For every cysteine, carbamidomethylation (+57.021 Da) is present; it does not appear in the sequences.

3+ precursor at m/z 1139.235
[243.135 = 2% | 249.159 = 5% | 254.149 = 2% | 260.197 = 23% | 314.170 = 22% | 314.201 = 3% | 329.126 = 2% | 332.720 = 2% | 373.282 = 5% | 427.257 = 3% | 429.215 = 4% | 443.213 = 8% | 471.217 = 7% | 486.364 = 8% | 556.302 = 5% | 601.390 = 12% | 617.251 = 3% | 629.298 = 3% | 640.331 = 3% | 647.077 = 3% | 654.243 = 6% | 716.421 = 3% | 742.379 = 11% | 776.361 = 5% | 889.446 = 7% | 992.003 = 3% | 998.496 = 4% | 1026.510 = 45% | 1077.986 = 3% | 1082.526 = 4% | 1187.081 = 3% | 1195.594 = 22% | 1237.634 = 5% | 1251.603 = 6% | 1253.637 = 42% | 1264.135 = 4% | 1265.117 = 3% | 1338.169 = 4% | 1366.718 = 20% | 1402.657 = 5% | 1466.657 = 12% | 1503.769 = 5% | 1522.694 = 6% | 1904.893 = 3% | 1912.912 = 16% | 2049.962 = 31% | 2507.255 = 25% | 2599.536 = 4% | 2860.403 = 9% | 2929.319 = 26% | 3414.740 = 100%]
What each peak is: 260.197 = y(2), 373.282 = y(3), 486.364 = y(4), 601.390 = y(5), 716.421 = y(6), 1253.637 = y(10), 1366.718 = y(11), 1503.769 = y(12), 1195.594 = y(21)++, 1264.135 = y(22)++, 2860.403 = y(24), 314.170 = b(3), 427.257 = b(4), 556.302 = b(5), 742.379 = b(6), 889.446 = b(7), 1026.510 = b(8), 1912.912 = b(17), 2049.962 = b(18), 1187.081 = y(21)-NH3++, 243.135 = int(EL), 429.215 = int(LEW), 443.213 = int(AELE), 471.217 = int(WFH), 654.243 = int(PYYDD)
Sequence: LAELEWFHPIQSSSASEHINPYYDDLLLK (0.98)
Modified residues: none | Elemental formula: C158H231N37O48 | Theoretical neutral mass: 3414.6772 Da | Explained intensity: 57% | Bond coverage: 14 of 28 | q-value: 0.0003 | Protein's organism: Nitrososphaera viennensis | Measured neutral mass: 3414.683 Da | Order taken from the database: L1-E3, P9-E17, N20-Y23, L28-K29

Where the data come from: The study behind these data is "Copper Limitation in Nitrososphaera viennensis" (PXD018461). Organism(s): Nitrososphaera viennensis EN76. Recorded for this sample: strain: EN76; material: cells; treatment: copper limitation (TETA chelator); time: 13 days; extract: TRIzol protein extract. Enzyme: trypsin. The mass spectrometer used for acquisition was Q Exactive Plus. Charge deconvolution was applied to those fragments whose charge was readable.